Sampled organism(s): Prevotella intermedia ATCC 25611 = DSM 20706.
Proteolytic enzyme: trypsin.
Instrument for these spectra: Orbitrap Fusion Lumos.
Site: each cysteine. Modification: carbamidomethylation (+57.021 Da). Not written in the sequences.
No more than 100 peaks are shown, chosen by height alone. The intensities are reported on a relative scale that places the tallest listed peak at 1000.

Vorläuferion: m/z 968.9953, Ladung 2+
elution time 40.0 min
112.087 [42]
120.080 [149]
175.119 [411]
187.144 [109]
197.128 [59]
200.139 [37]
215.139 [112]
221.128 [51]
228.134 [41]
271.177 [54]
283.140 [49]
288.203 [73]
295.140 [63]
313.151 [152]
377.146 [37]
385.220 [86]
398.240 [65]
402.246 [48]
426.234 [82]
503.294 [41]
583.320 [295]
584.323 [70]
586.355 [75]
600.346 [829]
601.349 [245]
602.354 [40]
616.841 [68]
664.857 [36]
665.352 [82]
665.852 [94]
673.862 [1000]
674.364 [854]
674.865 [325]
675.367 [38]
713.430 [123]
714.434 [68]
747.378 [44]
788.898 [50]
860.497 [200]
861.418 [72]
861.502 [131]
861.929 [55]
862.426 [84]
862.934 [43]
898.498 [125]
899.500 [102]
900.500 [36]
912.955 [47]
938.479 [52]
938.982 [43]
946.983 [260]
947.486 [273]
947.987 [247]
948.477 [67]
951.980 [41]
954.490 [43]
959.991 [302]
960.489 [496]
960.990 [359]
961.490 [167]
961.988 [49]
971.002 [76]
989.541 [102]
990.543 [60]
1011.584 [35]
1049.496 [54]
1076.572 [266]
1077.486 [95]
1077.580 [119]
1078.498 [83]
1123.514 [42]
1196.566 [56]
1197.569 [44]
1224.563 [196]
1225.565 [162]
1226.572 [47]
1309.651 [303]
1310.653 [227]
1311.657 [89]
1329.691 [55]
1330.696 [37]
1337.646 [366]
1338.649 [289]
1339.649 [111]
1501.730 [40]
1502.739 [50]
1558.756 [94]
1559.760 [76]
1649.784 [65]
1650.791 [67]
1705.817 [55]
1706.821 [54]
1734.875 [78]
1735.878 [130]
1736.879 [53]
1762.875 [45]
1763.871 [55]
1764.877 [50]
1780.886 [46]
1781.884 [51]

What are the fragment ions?
175.12 is y_1 +R, 288.20 is y_2 +L, 402.25 is y_3 +N, 503.29 is y_4 +T, 600.35 is y_5 +P, 713.43 is y_6 +I, 860.50 is y_7 +F, 989.54 is y_8 +E, 1076.57 is y_9 +S, 616.84 is y_10²⁺ +R, 673.86 is y_11²⁺ +N, 215.14 is b_2 +IT, 861.42 is b_8, 1077.49 is b_10 +SE, 1224.56 is b_11 +F, 1337.65 is b_12 +I, 1649.78 is b_15 +PTN, 1762.88 is b_16 +L, 271.18 is y_2-NH3, 385.22 is y_3-NH3, 583.32 is y_5-NH3, 1329.69 is y_11-NH3, 664.86 is y_11-H2O²⁺, 665.35 is y_11-NH3²⁺, 1501.73 is y_13-NH3, 1558.76 is y_14-NH3, 1705.82 is y_15-NH3, 197.13 is b_2-H2O, 187.14 is a_2, 1049.50 is a_10, 1196.57 is a_11, 1309.65 is a_12, 1734.88 is a_16, 959.99 is prec-H2O²⁺, 960.49 is prec-NH3²⁺, 200.14 is NL-CO internal, 228.13 is NL internal, 295.14 is PTN-H2O internal, 313.15 is PTN internal, 377.15 is FGGD internal, 426.23 is IPTN internal, 112.09 is R-NH3 immonium, 120.08 is F immonium, 584.32 is y_5-NH3 isotope, 601.35 is y_5 isotope, 602.35 is y_5 2nd isotope, 665.85 is y_11-NH3²⁺ isotope, 674.36 is y_11²⁺ isotope, 674.87 is y_11²⁺ 2nd isotope, 675.37 is y_11²⁺ 3rd isotope, 714.43 is y_6 isotope, 861.50 is y_7 isotope, 960.99 is prec-NH3²⁺ isotope, 961.49 is prec-NH3²⁺ 2nd isotope, 961.99 is prec-NH3²⁺ 3rd isotope, 990.54 is y_8 isotope, 1077.58 is y_9 isotope, 1078.50 is b_10 isotope, 1197.57 is a_11 isotope, 1225.57 is b_11 isotope, 1226.57 is b_11 2nd isotope, 1310.65 is a_12 isotope, 1311.66 is a_12 2nd isotope, 1330.70 is y_11-NH3 isotope, 1338.65 is b_12 isotope, 1339.65 is b_12 2nd isotope, 1502.74 is y_13-NH3 isotope, 1559.76 is y_14-NH3 isotope, 1650.79 is b_15 isotope, 1706.82 is y_15-NH3 isotope, 1735.88 is a_16 isotope, 1736.88 is a_16 2nd isotope, 1763.87 is b_16 isotope, 1764.88 is b_16 2nd isotope

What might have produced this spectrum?
1. ITFGGDNRSEFIPTNLR - very strong, 99%

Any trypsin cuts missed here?
Uncut after R8; total 1.

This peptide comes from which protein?
Type IX secretion system protein PorV domain-containing protein (CTM53_03935, A0A2G9IGI5), residues 218 to 234 (other genes whose proteins hold it: 9).

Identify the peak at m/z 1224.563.
The ion observed at m/z 1224.563 is b_11. It represents the first 11 residues (ITFGGDNRSEF), charge 1+.

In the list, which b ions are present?
b2, b8, b10, b11, b12, b15 and b16.